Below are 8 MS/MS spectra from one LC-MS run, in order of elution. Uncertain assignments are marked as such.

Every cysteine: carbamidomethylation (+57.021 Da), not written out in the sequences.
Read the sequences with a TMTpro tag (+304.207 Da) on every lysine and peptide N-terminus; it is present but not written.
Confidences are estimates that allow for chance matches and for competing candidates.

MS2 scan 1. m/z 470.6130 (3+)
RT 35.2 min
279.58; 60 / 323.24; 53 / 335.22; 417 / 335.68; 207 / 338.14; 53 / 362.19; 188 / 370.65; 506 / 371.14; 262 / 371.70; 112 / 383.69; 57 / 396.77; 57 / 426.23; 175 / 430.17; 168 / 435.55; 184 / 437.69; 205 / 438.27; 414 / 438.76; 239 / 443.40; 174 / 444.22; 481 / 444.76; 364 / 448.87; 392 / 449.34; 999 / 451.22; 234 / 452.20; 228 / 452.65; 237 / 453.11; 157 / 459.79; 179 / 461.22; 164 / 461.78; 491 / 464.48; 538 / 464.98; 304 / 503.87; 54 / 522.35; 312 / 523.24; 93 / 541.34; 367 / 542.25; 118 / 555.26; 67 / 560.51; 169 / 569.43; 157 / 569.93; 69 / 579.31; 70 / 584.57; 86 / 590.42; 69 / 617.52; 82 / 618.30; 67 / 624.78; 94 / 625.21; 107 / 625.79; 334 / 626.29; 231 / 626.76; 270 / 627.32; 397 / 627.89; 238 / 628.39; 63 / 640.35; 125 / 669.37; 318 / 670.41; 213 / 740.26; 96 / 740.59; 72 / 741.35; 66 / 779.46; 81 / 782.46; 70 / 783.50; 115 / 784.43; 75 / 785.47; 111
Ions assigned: precursor-H2O+++ at 464.48; y4++ or b4++ at 370.65; b5++ at 444.22; b3++ or y3++ at 335.22; b2 at 541.34; y3 or b3 at 669.37; y2 at 522.35; y1 at 451.22; b2 isotope at 542.25; y2 isotope at 523.24
Proposed peptide: VHQAM(+15.99)AK as its M+1 isotope
Confidence: 60%
Other possibilities: VHQ(+0.98)AM(+15.99)AK, probability 30%

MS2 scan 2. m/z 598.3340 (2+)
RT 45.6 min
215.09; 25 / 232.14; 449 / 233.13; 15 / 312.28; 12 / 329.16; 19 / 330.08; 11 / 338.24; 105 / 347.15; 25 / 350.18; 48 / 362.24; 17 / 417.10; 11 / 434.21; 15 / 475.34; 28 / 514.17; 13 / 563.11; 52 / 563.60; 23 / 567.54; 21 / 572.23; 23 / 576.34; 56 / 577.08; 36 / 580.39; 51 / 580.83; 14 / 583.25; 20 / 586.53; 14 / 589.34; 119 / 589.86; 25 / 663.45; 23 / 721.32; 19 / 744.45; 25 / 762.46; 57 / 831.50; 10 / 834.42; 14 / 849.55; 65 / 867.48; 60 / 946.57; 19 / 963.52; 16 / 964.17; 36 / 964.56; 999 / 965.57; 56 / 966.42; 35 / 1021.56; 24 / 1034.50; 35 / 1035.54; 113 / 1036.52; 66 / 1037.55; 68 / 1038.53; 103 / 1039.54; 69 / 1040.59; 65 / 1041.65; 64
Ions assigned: b7 at 964.56; y2 at 232.14; precursor-H2O++ at 589.34; b6 at 849.55; b5 at 762.46; b7 isotope at 965.57; b3 at 576.34; b2 at 475.34; b5-H2O at 744.45; y3 at 347.15; y2-NH3 at 215.09; b8 at 1021.56; b4 at 663.45; y3-H2O at 329.16; b1 at 362.24; b6-H2O at 831.50
Proposed peptide: GLTSVSN(+0.98)GR
Confidence: 99%
Mods: deamidation on N7 | Calculated monoisotopic mass: 1194.6529 Da | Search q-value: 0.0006 | Residues the ladder does not order: none

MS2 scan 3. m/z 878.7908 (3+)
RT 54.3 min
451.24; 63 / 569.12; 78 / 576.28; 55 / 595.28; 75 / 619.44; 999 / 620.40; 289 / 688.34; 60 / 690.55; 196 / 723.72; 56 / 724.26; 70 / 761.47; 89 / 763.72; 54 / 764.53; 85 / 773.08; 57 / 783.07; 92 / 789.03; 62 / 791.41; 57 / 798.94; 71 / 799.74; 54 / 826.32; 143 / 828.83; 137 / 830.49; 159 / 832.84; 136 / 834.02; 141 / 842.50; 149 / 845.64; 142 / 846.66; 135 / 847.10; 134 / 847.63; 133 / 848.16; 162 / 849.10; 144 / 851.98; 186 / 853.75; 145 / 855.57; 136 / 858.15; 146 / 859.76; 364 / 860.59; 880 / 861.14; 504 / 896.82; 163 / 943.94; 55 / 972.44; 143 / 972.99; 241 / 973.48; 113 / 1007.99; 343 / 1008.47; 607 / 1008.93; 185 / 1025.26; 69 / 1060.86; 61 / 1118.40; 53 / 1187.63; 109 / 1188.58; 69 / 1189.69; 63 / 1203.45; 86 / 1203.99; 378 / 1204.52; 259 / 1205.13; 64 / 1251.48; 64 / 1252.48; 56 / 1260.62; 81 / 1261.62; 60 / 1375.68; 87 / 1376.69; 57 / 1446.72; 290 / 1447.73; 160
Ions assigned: y3 at 619.44; b19++ at 1008.47; b13 at 1446.72; y3 isotope at 620.40; y4 at 690.55; b13 isotope at 1447.73; y15-H2O++ at 842.50; b6 at 845.64; y9 at 1187.63; y5 at 761.47; b12 at 1375.68; b11 at 1260.62; b15-H2O++ at 798.94; y9 isotope at 1188.58; y1 at 451.24; b11 isotope at 1261.62; b12++ at 688.34; b12 isotope at 1376.69; b3 at 576.28
Proposed peptide: AAEPTASDAAADAPAEEAAPAK as its M+1 isotope
Confidence: 99%
Mods: only the fixed ones | Calculated monoisotopic mass: 2632.3477 Da | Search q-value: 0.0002 | Residues the ladder does not order: A1-E3, P4-A6, S7-A11, P14-E17, P20-A21

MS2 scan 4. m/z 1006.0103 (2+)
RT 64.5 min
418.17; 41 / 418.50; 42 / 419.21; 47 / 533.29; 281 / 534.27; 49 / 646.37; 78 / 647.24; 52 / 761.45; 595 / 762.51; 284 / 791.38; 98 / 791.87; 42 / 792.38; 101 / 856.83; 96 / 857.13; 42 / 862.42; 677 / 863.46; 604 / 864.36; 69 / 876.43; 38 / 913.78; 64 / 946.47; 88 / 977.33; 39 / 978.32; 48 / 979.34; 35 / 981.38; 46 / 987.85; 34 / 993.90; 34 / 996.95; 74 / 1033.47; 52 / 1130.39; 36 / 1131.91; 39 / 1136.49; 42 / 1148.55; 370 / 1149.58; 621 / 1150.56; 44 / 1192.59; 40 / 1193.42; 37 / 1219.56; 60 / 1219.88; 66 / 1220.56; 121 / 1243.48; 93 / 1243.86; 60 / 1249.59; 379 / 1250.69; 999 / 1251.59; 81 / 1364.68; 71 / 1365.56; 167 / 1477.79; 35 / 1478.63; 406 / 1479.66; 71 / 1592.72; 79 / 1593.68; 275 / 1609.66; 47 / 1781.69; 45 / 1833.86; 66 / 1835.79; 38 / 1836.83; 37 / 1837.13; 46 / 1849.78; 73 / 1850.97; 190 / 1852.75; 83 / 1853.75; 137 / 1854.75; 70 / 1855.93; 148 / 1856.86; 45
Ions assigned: y7 at 862.42; b4 at 761.45; y12 at 1249.59; b9 at 1148.55; b4 isotope at 762.51; b2 at 533.29; y6 at 791.38; b7 at 946.47; y15 at 1592.72; b3 at 646.37; y13 at 1364.68; b10 at 1219.56; b8 at 1033.47; b2 isotope at 534.27; b1 at 418.17; y11 at 1192.59; y8 at 977.33; b15 at 1835.79; b15 isotope at 1836.83; y11 isotope at 1193.42; y14 at 1477.79
Proposed peptide: IDIDGGASDAPYEQVR as its M+1 isotope
Confidence: 98%
Mods: only the fixed ones | Calculated monoisotopic mass: 2009.0026 Da | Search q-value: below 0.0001 | Residues the ladder does not order: G6-A7, P11-V15

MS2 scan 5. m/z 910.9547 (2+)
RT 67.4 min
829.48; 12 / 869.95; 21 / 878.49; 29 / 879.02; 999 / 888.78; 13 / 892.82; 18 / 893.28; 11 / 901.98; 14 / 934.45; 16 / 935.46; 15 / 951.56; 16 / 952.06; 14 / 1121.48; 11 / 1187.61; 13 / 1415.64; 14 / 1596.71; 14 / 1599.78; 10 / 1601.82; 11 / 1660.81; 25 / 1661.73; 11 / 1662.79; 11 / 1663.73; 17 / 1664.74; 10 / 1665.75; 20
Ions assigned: nothing assigned
Proposed peptide: TFM(+15.99)GEGGGEAFQIR as its M+1 isotope
Confidence: 40%
Other possibilities: TFM(+15.99)GEGGGEAFQLR as its M+1 isotope, probability 20%

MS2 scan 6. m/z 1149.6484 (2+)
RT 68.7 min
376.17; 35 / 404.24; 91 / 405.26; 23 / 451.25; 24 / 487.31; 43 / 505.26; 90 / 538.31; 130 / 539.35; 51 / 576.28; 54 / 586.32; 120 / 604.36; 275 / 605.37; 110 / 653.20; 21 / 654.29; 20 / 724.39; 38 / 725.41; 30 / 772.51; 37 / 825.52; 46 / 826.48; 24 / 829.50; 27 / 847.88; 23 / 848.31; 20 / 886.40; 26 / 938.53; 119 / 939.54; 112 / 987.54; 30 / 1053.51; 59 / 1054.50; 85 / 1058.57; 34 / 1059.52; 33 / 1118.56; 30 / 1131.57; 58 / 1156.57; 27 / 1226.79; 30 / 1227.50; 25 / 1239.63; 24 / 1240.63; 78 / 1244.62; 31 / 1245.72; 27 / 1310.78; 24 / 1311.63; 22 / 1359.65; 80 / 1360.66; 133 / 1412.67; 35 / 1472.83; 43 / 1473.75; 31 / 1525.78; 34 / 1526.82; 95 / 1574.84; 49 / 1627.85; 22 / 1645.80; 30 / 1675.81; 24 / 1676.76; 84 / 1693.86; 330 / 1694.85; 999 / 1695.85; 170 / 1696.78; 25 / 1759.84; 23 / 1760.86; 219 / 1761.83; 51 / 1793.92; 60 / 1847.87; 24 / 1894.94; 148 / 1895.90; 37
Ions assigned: y15 at 1693.86; b3 at 604.36; y2 at 538.31; b3-H2O at 586.32; y6 at 938.53; b3 isotope at 605.37; b1 at 404.24; b2 at 505.26; y15-NH3 at 1676.76; b12 at 1359.65; y7 at 1053.51; a3 at 576.28; y2 isotope at 539.35; y5 at 825.52; b2-H2O at 487.31; b13 at 1472.83; y4 at 724.39; b5 at 772.51; a1 at 376.17; b9 at 1058.57; y13 at 1525.78; b11 at 1244.62; b13 isotope at 1473.75; b11-H2O at 1226.79; b8 at 987.54; b6 at 829.50; b11 isotope at 1245.72; b7 at 886.40; y10 at 1310.78; y9 at 1239.63; y15-H2O at 1675.81; y5 isotope at 826.48; y1 at 451.25; b1 isotope at 405.26; b16 at 1759.84; b15-NH3 at 1627.85; y10 isotope at 1311.63; y3 at 653.20
Proposed peptide: VTVPAGGTASVDLTADSK as its M+1 isotope
Confidence: 99%
Mods: only the fixed ones | Calculated monoisotopic mass: 2296.2771 Da | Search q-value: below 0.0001 | Residues the ladder does not order: P4-A5, S10-V11

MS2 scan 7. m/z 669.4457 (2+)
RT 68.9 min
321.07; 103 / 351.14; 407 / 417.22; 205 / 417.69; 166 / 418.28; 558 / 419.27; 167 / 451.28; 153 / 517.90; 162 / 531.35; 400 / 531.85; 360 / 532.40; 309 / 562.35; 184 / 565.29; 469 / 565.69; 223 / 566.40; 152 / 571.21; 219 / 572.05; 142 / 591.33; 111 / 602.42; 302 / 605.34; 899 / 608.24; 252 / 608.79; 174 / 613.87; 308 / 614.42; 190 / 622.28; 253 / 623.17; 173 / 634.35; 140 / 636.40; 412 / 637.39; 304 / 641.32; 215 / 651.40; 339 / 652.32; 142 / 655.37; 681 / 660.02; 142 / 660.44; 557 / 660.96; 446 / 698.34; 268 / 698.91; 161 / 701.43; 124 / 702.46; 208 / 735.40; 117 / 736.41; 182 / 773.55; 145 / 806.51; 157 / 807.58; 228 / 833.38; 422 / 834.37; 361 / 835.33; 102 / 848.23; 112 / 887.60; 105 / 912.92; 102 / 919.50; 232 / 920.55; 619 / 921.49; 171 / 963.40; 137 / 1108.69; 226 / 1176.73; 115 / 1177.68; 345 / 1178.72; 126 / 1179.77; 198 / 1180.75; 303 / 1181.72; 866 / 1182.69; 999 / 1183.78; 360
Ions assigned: b1 at 418.28; y2 at 565.29; y3 at 636.40; b2 at 531.35; b3 at 602.42; y6 at 919.50; b1 isotope at 419.27; y5 at 806.51; y1 at 451.28; precursor-H2O++ at 660.02; b4 at 701.43; y4 at 735.40
Proposed peptide: ILAVANK as its M+1 isotope
Confidence: 99%
Mods: only the fixed ones | Calculated monoisotopic mass: 1335.8735 Da | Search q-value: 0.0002 | Residues the ladder does not order: none

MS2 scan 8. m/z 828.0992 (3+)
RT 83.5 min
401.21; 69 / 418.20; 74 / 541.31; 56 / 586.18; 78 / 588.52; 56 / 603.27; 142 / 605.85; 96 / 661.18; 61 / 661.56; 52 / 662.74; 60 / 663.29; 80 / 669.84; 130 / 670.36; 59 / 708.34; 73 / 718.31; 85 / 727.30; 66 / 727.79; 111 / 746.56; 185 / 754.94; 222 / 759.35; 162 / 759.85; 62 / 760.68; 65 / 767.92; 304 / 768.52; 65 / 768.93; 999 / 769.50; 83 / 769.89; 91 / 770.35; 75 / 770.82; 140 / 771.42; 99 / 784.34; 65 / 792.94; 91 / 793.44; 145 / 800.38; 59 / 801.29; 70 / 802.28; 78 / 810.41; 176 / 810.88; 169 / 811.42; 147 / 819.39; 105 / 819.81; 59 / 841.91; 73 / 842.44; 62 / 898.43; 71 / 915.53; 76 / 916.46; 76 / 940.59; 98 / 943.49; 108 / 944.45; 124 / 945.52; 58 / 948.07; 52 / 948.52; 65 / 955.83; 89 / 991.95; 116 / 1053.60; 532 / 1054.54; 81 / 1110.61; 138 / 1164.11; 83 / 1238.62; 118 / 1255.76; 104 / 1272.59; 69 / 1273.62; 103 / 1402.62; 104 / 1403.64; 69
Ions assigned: y19++ at 1053.60; b10++ at 727.79; b6 at 943.49; b14++ at 955.83; b10-H2O++ at 718.31; b9++ at 663.29; y9 at 915.53; y12 at 1272.59; y8 at 800.38
Proposed peptide: APDLEIHEDELDLDAIAAAR as its M+1 isotope
Confidence: 99%
Mods: only the fixed ones | Calculated monoisotopic mass: 2480.2719 Da | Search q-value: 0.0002 | Residues the ladder does not order: P2-I6, H7-E8, L13-D14, A15-R20

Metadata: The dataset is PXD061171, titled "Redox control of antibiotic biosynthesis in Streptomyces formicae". Organism of origin: Streptomyces formicae. Conditions of this sample: material: whole-cell biomass; medium: SFM agar; time: 5 days growth. Enzymatic digestion was performed using trypsin. Mass spectrometer: Orbitrap Eclipse. Fragmentation method: CID. The fragment scans are low resolution (about ±0.5 m/z).